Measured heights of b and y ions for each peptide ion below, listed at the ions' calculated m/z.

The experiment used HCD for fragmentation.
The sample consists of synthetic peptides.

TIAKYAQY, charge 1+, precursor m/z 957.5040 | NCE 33
* 215.139   53 <b2>
* 286.176   29 <b3>
* 310.140   10 <y2>
* 381.177   4 <y3>
* 414.271   28 <b4>
* 577.334   100 <b5>
* 648.372   52 <b6>
* 672.335   36 <y5>
* 743.372   21 <y6>
* 776.430   16 <b7>

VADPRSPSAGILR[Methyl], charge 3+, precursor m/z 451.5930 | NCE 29
* 171.113   4 <b2>
* 189.135   2 <y1>
* 286.140   2 <b3>
* 302.219   1 <y2>
* 472.324   2 <y4>
* 534.320   100 <y10++>
* 543.361   1 <y5>
* 591.833   2 <y11++>
* 627.352   6 <y12++>
* 814.478   1 <y8>

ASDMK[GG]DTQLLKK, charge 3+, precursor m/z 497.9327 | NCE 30
* 147.113   24 <y1>
* 159.076   34 <b2>
* 251.192   1 <y4++>
* 274.103   14 <b3>
* 275.208   29 <y2>
* 365.745   14 <y6++>
* 388.292   19 <y3>
* 423.258   4 <y7++>
* 432.182   3 <b7++>
* 501.376   30 <y4>
* 544.327   40 <y8++>
* 609.847   56 <y9++>
* 629.434   9 <y5>
* 647.282   3 <b5>
* 667.361   82 <y10++>
* 710.877   100 <y11++>
* 730.482   19 <y6>
* 762.309   5 <b6>
* 845.509   35 <y7>
* 991.415   3 <b8>
* 1087.647   8 <y8>

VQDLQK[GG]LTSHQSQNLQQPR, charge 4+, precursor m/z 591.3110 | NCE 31
* 136.589   2 <y2++>
* 175.119   8 <y1>
* 228.134   29 <b2>
* 264.648   1 <y4++>
* 272.172   29 <y2>
* 321.190   3 <y5++>
* 343.161   20 <b3>
* 378.212   1 <y6++>
* 400.230   42 <y3>
* 413.725   2 <b6++>
* 456.245   11 <b4>
* 528.289   100 <y4>
* 536.609   2 <b13+++>
* 549.786   1 <y9++>
* 574.624   4 <b14+++>
* 584.304   8 <b5>
* 593.647   1 <y14+++>
* 612.318   2 <b15+++>
* 618.316   9 <y10++>
* 636.333   2 <y15+++>
* 641.373   20 <y5>
* 661.832   6 <y11++>
* 674.028   3 <y16+++>
* 696.865   3 <b11++>
* 712.355   23 <y12++>
* 740.381   8 <b12++>
* 755.056   2 <y18+++>
* 755.416   24 <y6>
* 768.898   17 <y13++>
* 804.410   17 <b13++>
* 826.442   4 <b6>
* 861.432   26 <b14++>
* 883.474   5 <y7>
* 889.966   11 <y14++>
* 917.974   3 <b15++>
* 939.526   3 <b7>
* 953.996   2 <y15++>
* 970.506   10 <y8>
* 1010.538   2 <y16++>
* 1098.565   4 <y9>

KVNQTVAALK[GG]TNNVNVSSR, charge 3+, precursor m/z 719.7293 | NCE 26
* 175.119   5 <y1>
* 228.171   4 <b2>
* 262.151   8 <y2>
* 331.185   1 <y6++>
* 335.698   1 <b6++>
* 342.214   3 <b3>
* 349.183   41 <y3>
* 371.216   4 <b7++>
* 406.735   6 <b8++>
* 448.251   14 <y4>
* 463.277   1 <b9++>
* 470.272   4 <b4>
* 495.752   6 <y9++>
* 562.294   74 <y5>
* 571.320   8 <b5>
* 584.346   16 <b10++>
* 616.821   31 <y10++>
* 634.870   9 <b11++>
* 661.363   39 <y6>
* 670.388   29 <b6>
* 673.363   19 <y11++>
* 691.891   10 <b12++>
* 708.881   11 <y12++>
* 741.425   33 <b7>
* 744.400   12 <y13++>
* 748.913   7 <b13++>
* 775.406   40 <y7>
* 793.934   4 <y14++>
* 798.447   13 <b14++>
* 812.462   51 <b8>
* 844.458   6 <y15++>
* 855.468   6 <b15++>
* 889.449   57 <y8>
* 905.003   9 <b16++>
* 908.487   8 <y16++>
* 925.547   69 <b9>
* 948.518   2 <b17++>
* 965.509   12 <y17++>
* 990.496   100 <y9>
* 1015.043   7 <y18++>
* 1167.684   8 <b10>
* 1232.634   16 <y10>
* 1345.718   3 <y11>

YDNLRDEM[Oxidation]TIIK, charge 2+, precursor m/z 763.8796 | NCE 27
* 147.113   71 <y1>
* 260.197   92 <y2>
* 279.098   8 <b2>
* 373.281   10 <y3>
* 393.140   6 <b3>
* 474.329   6 <y4>
* 506.225   2 <b4>
* 527.219   20 <b8++>
* 577.743   45 <b9++>
* 621.364   6 <y5>
* 624.834   100 <y10++>
* 634.285   10 <b10++>
* 662.326   8 <b5>
* 682.348   4 <y11++>
* 690.827   4 <b11++>
* 750.407   10 <y6>
* 777.353   22 <b6>
* 865.434   8 <y7>
* 906.395   24 <b7>
* 1053.431   16 <b8>
* 1154.478   51 <b9>
* 1267.562   90 <b10>
* 1380.646   53 <b11>

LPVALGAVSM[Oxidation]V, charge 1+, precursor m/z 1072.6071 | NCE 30
* 211.144   15 <b2>
* 265.122   20 <y2>
* 310.213   20 <b3>
* 352.154   32 <y3>
* 381.250   100 <b4>
* 494.334   35 <b5>
* 551.355   23 <b6>
* 622.392   91 <b7>
* 692.365   11 <y7>
* 721.461   47 <b8>
* 808.493   10 <b9>

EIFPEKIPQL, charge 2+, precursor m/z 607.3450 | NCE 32
* 132.102   7 <y1>
* 243.134   70 <b2>
* 260.160   7 <y2>
* 357.213   100 <y3>
* 390.202   4 <b3>
* 412.747   61 <y7++>
* 470.297   10 <y4>
* 477.768   4 <b8++>
* 486.282   13 <y8++>
* 598.392   7 <y5>
* 727.435   11 <y6>
* 744.393   1 <b6>
* 824.488   52 <y7>
* 857.477   13 <b7>
* 954.529   2 <b8>
* 971.556   13 <y8>

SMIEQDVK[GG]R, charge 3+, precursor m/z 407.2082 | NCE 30
* 175.119   40 <y1>
* 219.080   56 <b2>
* 258.666   4 <y3++>
* 332.164   10 <b3>
* 380.209   7 <y5++>
* 417.257   67 <y2>
* 444.730   7 <y6++>
* 461.206   5 <b4>
* 501.272   8 <y7++>
* 516.325   47 <y3>
* 631.352   82 <y4>
* 759.411   100 <y5>
* 888.453   66 <y6>

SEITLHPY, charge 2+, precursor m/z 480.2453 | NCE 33
* 182.081   6 <y1>
* 217.082   100 <b2>
* 279.134   58 <y2>
* 315.666   2 <y5++>
* 330.166   4 <b3>
* 372.208   2 <y6++>
* 416.193   31 <y3>
* 431.214   4 <b4>
* 529.277   12 <y4>
* 630.325   50 <y5>
* 743.409   47 <y6>

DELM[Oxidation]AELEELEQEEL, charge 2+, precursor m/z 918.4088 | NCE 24
* 132.102   44 <y1>
* 245.077   22 <b2>
* 261.145   42 <y2>
* 358.161   35 <b3>
* 390.187   22 <y3>
* 505.196   49 <b4>
* 518.246   50 <y4>
* 576.233   56 <b5>
* 647.288   35 <y5>
* 705.276   94 <b6>
* 760.372   28 <y6>
* 818.360   62 <b7>
* 947.403   84 <b8>
* 1076.445   100 <b9>
* 1131.542   29 <y9>
* 1189.529   83 <b10>
* 1318.572   33 <b11>